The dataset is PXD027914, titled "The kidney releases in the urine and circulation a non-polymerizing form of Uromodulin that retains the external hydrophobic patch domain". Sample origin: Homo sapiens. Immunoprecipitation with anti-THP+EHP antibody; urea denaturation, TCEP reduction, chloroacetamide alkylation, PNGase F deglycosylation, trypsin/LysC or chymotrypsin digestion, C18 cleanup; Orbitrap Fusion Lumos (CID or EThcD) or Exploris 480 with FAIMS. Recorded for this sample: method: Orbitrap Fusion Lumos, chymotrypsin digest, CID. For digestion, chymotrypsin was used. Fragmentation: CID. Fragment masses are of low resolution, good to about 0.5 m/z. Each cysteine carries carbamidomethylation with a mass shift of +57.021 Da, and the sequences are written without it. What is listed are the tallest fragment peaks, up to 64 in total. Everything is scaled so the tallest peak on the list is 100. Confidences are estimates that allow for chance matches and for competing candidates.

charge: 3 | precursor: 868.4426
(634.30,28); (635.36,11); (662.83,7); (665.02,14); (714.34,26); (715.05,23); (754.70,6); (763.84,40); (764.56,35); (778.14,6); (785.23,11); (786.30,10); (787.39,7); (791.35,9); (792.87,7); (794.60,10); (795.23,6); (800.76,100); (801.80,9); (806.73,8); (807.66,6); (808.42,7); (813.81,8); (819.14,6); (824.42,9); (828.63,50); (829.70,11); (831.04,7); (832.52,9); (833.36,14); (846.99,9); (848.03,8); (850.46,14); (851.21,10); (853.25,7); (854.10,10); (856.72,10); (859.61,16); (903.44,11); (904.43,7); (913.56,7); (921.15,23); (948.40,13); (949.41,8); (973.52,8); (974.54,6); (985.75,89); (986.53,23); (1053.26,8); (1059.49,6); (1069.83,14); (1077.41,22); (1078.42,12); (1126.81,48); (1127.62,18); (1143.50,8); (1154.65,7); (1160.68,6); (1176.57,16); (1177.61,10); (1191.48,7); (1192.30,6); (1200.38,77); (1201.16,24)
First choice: VADTISRTEKQVVVEGQEPANFW (almost certain, 99%)
Molecular formula: C115H179N31O38 | Error: +1.2 ppm | Intensity explained: 58% | Bonds covered: 10 of 22 | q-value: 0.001 | Species: Homo sapiens | Observed mass: 2602.306 Da
What each peak is: 634.30 -> y5 | 948.40 -> y8 | 1077.41 -> y9 | 1176.57 -> y10 | 973.52 -> b9 | 665.02 -> b12(2+) | 714.34 -> b13(2+) | 763.84 -> b14(2+) | 828.63 -> b15(2+) | 921.15 -> b17(2+) | 985.75 -> b18(2+) | 1069.83 -> b20(2+) | 1126.81 -> b21(2+) | 1200.38 -> b22(2+) | 800.76 -> b22(3+) | 1059.49 -> y9-18 | 635.36 -> y5 iso1 | 949.41 -> y8 iso1 | 1078.42 -> y9 iso1 | 1177.61 -> y10 iso1